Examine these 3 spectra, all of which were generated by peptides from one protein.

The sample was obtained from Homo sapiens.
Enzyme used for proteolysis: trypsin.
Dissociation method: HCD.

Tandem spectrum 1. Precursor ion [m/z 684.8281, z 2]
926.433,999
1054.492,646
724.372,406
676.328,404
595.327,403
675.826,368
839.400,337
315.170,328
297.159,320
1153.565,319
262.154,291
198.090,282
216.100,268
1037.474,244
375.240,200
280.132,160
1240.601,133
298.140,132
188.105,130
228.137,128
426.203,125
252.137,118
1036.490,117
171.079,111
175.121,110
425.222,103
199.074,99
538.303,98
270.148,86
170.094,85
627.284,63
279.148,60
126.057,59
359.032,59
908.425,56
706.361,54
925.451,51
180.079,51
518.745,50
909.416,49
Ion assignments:
mz,ion
175.121,y1
188.105,a2
198.090,b2-18
199.074,b2-17
216.100,b2
228.137,int. VQ
262.154,y2
297.159,b3-18
298.140,b3-17
315.170,b3
375.240,y3
425.222,b4-18
426.203,b4-17
518.745,y9-18^2+
538.303,y4
595.327,y5
627.284,b6-18
675.826,precursor-18^2+
676.328,precursor-18^2+ iso1
706.361,y6-18
724.372,y6
839.400,y7
908.425,y8-18
926.433,y8
1036.490,y9-18
1037.474,y9-17
1054.492,y9
1153.565,y10
1240.601,y11
Call: QSVQSDQ(+0.98)GYISR - 0.99

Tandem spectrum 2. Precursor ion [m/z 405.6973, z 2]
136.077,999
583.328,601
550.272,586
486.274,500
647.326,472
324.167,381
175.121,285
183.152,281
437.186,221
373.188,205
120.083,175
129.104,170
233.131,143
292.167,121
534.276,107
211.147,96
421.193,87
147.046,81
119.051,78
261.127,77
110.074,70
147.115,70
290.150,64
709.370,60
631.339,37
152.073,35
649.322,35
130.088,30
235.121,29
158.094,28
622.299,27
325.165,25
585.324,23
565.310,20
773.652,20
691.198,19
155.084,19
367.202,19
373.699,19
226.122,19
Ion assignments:
mz,ion
136.077,imm(Y)
158.094,y1-17
175.121,y1
183.152,int. PL-28
211.147,int. PL
233.131,a2
261.127,b2
290.150,y2
292.167,y5-64^2+
324.167,y5^2+
373.188,y3-64
373.699,precursor-64^2+
437.186,y3
486.274,y4-64
550.272,y4
583.328,y5-64
647.326,y5
Call: YPLM(+15.99)DR - 0.99

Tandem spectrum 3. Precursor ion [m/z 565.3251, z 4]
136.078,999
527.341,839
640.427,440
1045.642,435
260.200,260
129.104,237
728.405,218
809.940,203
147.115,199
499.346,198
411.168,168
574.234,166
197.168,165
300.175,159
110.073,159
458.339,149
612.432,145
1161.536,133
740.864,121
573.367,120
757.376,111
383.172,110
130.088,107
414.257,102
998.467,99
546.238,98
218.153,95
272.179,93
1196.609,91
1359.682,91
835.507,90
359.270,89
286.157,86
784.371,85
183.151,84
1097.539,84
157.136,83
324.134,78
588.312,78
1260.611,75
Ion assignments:
mz,ion
110.073,imm(H)
129.104,y1-18
130.088,y1-17
136.078,imm(Y)
147.115,y1
260.200,y2
272.179,int. WI-28
286.157,int. VW
300.175,int. WI
324.134,int. ADH
359.270,y3
411.168,int. SADH
414.257,b3
458.339,y4
499.346,a4
527.341,b4
573.367,y5
588.312,int. PLYVD
612.432,a5
640.427,b5
728.405,y13^2+
809.940,y14^2+
835.507,y7
1045.642,y9
Call: KVWIIYSADHPLYVDVVLK - 0.99

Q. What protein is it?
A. Interleukin-17 receptor A (IL17RA, Q96F46).

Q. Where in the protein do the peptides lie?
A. KVWIIYSADHPLYVDVVLK (379-397), YPLMDR (523-528), QSVQSDQGYISR (788-799).

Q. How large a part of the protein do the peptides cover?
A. Out of 866 residues, 37; that is 4%.